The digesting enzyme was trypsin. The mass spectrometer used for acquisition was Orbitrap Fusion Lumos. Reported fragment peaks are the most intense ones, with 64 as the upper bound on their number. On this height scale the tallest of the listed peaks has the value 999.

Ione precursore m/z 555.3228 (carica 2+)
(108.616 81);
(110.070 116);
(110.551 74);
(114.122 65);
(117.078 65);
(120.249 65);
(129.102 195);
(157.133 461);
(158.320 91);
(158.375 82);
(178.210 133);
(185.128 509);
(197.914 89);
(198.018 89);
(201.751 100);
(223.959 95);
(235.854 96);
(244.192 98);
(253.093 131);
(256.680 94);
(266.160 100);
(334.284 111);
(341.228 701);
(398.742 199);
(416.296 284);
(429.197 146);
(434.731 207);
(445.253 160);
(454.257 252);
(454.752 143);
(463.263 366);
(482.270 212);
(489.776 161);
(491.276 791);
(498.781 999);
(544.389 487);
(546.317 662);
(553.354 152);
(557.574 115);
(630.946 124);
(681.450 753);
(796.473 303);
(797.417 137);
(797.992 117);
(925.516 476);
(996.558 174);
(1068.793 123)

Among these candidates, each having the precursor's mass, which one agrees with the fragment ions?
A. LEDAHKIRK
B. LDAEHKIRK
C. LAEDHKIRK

Option: C; peptide: LAEDHKIRK. Looking at matched b and y ions, we get 8 for A, 8 for B and 13 for C.

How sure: near certain
Peaks accounted for:
m/z 416.30: y_3
m/z 544.39: y_4
m/z 681.45: y_5
m/z 341.23: y_5++
m/z 796.47: y_6
m/z 398.74: y_6++
m/z 925.52: y_7
m/z 463.26: y_7++
m/z 996.56: y_8
m/z 498.78: y_8++
m/z 185.13: b_2
m/z 429.20: b_4
m/z 482.27: b_8++
m/z 129.10: y_1-H2O
m/z 454.26: y_7-H2O++
m/z 454.75: y_7-NH3++
m/z 489.78: y_8-H2O++
m/z 157.13: a_2
m/z 546.32: p-H2O++
m/z 253.09: int DH
m/z 266.16: int HK
m/z 110.07: immonium H